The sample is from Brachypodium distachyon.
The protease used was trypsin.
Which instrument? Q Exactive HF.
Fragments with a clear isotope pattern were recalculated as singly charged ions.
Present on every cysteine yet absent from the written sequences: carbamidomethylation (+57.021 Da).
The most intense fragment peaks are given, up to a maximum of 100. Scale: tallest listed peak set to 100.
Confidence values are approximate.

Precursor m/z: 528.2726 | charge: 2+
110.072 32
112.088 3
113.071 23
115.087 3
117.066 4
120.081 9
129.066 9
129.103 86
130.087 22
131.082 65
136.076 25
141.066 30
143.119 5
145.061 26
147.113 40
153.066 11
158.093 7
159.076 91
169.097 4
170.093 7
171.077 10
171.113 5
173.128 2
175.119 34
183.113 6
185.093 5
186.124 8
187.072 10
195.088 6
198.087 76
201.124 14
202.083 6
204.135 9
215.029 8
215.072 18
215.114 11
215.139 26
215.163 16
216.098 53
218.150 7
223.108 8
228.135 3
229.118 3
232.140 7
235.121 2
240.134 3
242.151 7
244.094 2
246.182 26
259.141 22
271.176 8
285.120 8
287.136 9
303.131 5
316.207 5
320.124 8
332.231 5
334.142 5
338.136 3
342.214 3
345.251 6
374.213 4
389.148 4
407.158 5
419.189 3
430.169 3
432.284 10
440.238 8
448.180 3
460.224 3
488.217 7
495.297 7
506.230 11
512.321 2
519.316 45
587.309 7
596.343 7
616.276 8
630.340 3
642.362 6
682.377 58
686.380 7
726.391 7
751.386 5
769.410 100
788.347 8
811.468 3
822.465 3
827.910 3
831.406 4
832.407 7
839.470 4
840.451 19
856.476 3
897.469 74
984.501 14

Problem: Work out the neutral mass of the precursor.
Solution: Result 1054.531 Da; calc: (m/z − 1.00728) × 2.

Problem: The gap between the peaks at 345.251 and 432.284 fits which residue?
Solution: The gap equals 87.033 and corresponds to serine (S), which has a residue mass of 87.032.

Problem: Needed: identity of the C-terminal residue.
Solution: Lysine, symbol K.

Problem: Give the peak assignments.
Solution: 147.113 (y1 +K) | 246.182 (y2 +V) | 345.251 (y3 +V) | 432.284 (y4 +S) | 519.316 (y5 +S) | 682.377 (y6 +Y) | 769.410 (y7 +S) | 840.451 (y8 +A) | 897.469 (y9 +G) | 984.501 (y10 +S) | 159.076 (b2 +AS) | 216.098 (b3 +G) | 287.136 (b4 +A) | 129.103 (y1-H2O) | 130.087 (y1-NH3) | 440.238 (y9-H2O++) | 141.066 (b2-H2O) | 198.087 (b3-H2O) | 131.082 (a2) | 259.141 (a4) | 117.066 (SG-CO internal) | 129.066 (GA internal) | 145.061 (SG internal) | 303.131 (SGAS internal) | 320.124 (SYS-H2O internal) | 338.136 (SYS internal) | 136.076 (imm Y)

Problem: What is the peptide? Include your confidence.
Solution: ASGASYSSVVK (prob. 0.99)

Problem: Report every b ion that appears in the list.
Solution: b2, b3 and b4.

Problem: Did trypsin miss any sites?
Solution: Count: 0.